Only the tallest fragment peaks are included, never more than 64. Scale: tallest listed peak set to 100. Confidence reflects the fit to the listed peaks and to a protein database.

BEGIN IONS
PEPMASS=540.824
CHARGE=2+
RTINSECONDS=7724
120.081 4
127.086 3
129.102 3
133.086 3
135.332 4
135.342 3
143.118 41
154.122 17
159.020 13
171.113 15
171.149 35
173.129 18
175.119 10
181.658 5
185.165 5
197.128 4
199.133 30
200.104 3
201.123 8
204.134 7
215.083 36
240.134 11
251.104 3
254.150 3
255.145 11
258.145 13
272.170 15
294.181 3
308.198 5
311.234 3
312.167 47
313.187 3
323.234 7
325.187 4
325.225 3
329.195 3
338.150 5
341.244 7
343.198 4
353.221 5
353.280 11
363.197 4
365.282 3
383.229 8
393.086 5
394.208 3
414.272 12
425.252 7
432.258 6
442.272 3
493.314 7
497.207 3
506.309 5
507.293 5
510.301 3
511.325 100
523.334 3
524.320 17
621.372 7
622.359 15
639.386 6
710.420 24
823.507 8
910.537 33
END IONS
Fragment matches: 204.134: y2 +GK | 414.272: y4 +PL | 511.325: y5 +P | 639.386: y6 +Q | 710.420: y7 +A | 823.507: y8 +L | 910.537: y9 +S | 171.113: b2 +AV | 258.145: b3 +S | 129.102: y1-H2O | 622.359: y6-NH3 | 240.134: b3-H2O | 353.221: b4-H2O | 143.118: a2 | 173.129: internal-SL-CO | 200.104: internal-AQ | 201.123: internal-SL | 308.198: internal-PPL | 313.187: internal-LAQ | 394.208: internal-AQPP
Suggested sequence: AVSLAQPPLGK [confident]
Modifications: none; Share of listed intensity explained: 46%; Bond coverage: 7 of 10; Observed mass: 1079.633 Da; Stretches of unproven order: A1-V2, P8-L9, G10-K11

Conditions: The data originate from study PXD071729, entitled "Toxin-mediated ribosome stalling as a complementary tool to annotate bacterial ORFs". In terms of species, the sample is from Mycobacterium tuberculosis H37Rv. Proteolysis: trypsin. Which instrument? Orbitrap Eclipse.